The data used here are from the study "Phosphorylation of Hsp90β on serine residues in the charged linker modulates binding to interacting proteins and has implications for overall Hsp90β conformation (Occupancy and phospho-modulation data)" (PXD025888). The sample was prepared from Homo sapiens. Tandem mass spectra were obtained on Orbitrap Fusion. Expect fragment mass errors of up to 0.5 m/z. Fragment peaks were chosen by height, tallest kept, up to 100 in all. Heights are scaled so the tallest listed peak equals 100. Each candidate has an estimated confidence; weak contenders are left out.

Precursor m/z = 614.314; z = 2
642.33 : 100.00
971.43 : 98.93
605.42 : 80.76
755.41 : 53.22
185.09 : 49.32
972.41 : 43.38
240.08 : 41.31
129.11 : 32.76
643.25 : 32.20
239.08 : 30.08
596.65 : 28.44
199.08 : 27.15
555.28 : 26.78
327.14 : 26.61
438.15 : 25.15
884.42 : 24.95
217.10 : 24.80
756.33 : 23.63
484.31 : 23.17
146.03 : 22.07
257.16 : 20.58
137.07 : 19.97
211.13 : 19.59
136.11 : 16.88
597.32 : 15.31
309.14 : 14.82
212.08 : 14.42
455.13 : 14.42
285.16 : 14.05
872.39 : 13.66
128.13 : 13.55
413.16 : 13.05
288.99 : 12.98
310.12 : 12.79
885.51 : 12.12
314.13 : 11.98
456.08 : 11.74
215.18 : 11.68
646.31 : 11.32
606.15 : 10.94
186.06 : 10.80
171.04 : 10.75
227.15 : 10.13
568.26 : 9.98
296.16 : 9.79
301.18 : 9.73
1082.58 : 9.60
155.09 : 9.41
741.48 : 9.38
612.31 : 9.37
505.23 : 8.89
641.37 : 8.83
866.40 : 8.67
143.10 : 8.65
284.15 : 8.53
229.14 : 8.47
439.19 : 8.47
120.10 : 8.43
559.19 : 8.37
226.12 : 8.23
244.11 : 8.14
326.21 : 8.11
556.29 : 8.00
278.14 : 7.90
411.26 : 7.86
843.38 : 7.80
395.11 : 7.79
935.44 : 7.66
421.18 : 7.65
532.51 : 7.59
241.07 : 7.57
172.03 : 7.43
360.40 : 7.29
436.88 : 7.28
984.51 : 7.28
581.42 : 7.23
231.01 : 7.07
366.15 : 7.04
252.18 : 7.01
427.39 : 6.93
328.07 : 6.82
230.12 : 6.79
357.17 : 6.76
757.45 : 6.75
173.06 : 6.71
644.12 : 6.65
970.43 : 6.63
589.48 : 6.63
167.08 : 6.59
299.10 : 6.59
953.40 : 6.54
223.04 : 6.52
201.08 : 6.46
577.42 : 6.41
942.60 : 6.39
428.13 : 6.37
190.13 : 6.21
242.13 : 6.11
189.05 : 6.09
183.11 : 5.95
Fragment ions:
m/z 185.09: y1
m/z 314.13: y2
m/z 413.16: y3
m/z 484.31: y4
m/z 555.28: y5
m/z 278.14: y5²⁺
m/z 642.33: y6
m/z 755.41: y7
m/z 884.42: y8
m/z 971.43: y9
m/z 257.16: b2
m/z 167.08: y1-H2O
m/z 296.16: y2-H2O
m/z 395.11: y3-H2O
m/z 866.40: y8-H2O
m/z 953.40: y9-H2O
m/z 239.08: b2-H2O
m/z 240.08: b2-NH3
m/z 326.21: b3-H2O
m/z 327.14: b3-NH3
m/z 455.13: b4-H2O
m/z 568.26: b5-H2O
m/z 229.14: a2
m/z 605.42: parent-H2O²⁺
m/z 556.29: y5 M+1
m/z 643.25: y6 M+1
m/z 756.33: y7 M+1
m/z 885.51: y8 M+1
m/z 972.41: y9 M+1
Top hit: QQSEISAAVER(+10.01) (prob. 99%)
Theoretical neutral mass: 1226.6130 Da
Share of listed intensity explained: 52%
Backbone bonds with an ion: 9 of 10
Taxon: Homo sapiens
Neutral mass: 1226.613 Da
Stretches of unproven order: none